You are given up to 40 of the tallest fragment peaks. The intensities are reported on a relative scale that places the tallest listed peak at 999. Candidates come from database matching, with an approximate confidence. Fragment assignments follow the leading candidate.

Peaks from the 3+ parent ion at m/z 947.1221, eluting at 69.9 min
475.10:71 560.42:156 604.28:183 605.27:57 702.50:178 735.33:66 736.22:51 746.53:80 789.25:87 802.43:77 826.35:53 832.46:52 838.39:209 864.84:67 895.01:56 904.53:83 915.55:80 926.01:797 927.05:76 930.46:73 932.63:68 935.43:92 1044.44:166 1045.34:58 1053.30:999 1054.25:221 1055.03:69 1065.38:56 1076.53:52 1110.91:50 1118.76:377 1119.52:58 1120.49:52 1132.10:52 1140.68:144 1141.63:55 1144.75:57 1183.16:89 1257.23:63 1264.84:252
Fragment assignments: b3 (475.10) | y3 (560.42) | b4 (604.28) | b4 M+1 (605.27) | y14+++ (702.50) | b5 (735.33) | y16+++ (789.25) | b6 (832.46) | y17+++ (838.39) | y14-H2O++ or y14-NH3++ (1044.44) | y14++ (1053.30) | y7 (1065.38) | y15++ (1118.76) | b16++ (1140.68) | y16++ (1183.16)
Possible sequences:
* C(nem)VFEMPNENDK(tmt)LNDM(ox)EPSK(tmt): 0.80

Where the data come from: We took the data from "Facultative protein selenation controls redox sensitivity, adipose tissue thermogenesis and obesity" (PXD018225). Species: Mus musculus. Proteolysis: trypsin. MS2 spectra: CID, acquired on LTQ Orbitrap Velos. The fragment scans are low resolution (about ±0.5 m/z).